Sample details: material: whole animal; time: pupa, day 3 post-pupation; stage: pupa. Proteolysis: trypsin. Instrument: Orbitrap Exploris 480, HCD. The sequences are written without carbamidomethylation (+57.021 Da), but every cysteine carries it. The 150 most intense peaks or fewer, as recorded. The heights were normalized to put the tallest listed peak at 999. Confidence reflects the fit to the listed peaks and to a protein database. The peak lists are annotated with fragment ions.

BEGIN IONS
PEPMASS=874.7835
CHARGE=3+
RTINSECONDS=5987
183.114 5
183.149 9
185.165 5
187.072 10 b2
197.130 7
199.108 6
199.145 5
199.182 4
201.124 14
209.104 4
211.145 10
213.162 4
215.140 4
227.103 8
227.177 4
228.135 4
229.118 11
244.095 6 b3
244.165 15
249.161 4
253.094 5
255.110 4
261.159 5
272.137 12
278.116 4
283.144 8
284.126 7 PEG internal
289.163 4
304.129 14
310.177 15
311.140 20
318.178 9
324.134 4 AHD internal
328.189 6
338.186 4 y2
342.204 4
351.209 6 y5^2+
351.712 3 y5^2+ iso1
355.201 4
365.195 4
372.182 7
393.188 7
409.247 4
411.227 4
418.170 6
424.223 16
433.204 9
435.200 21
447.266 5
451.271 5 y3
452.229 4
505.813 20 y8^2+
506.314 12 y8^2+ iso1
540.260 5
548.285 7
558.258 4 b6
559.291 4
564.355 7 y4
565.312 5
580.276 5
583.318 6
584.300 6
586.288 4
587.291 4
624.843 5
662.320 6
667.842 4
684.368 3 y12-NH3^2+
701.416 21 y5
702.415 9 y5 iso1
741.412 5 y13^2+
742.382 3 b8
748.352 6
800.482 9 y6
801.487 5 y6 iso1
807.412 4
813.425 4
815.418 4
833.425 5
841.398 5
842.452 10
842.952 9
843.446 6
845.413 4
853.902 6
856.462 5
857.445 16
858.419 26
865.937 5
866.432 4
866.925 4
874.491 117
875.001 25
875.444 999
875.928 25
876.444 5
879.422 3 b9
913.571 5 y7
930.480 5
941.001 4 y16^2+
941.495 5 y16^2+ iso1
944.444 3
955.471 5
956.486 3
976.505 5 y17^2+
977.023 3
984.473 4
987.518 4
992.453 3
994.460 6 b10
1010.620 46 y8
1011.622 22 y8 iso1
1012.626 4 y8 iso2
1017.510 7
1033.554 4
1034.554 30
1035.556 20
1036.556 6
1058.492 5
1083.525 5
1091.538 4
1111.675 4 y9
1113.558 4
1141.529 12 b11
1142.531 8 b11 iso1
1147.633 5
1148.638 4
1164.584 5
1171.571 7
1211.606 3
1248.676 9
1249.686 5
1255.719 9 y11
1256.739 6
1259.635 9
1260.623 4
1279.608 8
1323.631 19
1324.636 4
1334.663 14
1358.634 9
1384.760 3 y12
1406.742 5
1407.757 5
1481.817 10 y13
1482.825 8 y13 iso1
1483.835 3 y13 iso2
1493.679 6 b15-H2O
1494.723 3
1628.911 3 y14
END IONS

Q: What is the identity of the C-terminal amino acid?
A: Arginine (R).

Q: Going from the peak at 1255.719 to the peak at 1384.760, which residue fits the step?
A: Gap: 129.041 | Match: glutamate (E) | Residue mass: 129.043

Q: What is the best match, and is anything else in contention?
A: GEGSQVIAHDFPEGSTPLVHLLYR - 0.99